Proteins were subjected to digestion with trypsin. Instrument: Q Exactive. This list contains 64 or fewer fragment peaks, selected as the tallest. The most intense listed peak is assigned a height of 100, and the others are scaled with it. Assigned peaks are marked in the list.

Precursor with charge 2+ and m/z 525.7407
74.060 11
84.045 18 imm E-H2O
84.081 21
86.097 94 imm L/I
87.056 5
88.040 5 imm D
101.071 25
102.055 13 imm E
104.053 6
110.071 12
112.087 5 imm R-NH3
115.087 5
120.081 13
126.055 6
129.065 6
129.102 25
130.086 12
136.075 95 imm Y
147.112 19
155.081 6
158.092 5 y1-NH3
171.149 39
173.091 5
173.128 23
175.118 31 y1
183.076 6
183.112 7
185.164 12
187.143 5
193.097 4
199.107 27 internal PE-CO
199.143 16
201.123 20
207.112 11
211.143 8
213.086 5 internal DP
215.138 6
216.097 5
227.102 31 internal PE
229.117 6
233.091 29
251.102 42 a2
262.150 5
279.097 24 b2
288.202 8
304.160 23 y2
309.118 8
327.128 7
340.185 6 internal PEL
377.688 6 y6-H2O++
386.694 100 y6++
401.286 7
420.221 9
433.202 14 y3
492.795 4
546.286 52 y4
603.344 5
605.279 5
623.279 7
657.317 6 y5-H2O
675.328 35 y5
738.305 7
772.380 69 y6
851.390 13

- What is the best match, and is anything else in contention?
  YDPELEER (high, 99%)

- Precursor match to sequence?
  theoretical_mz=525.7406; error=+0.3 ppm.